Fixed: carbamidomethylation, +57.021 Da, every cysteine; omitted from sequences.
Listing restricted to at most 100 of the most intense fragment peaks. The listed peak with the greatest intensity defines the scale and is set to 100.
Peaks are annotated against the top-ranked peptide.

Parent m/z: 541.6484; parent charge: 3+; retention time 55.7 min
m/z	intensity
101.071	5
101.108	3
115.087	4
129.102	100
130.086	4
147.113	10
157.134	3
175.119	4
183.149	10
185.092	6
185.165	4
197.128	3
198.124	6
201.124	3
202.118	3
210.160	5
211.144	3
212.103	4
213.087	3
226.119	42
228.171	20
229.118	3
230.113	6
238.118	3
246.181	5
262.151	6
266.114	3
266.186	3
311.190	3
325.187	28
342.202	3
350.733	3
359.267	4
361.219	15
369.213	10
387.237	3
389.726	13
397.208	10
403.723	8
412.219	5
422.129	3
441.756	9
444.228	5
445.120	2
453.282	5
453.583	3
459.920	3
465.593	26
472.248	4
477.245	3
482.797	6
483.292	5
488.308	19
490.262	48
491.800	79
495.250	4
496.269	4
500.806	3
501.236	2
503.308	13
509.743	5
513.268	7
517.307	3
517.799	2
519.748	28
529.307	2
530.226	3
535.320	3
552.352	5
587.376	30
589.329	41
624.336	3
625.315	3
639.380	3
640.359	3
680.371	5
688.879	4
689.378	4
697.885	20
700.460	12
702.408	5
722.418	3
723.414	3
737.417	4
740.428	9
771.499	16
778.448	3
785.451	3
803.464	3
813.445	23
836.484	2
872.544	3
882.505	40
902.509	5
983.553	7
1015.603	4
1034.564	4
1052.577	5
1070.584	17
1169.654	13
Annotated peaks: no assignments
Peptide matches: unidentified
Observed mass: 1621.923 Da

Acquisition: Species sampled: Homo sapiens. Sample conditions: material: tracheal aspirate; clinical group: intubated premature infant with lung injury. enzyme=trypsin. Fragmentation: HCD; instrument: Q Exactive.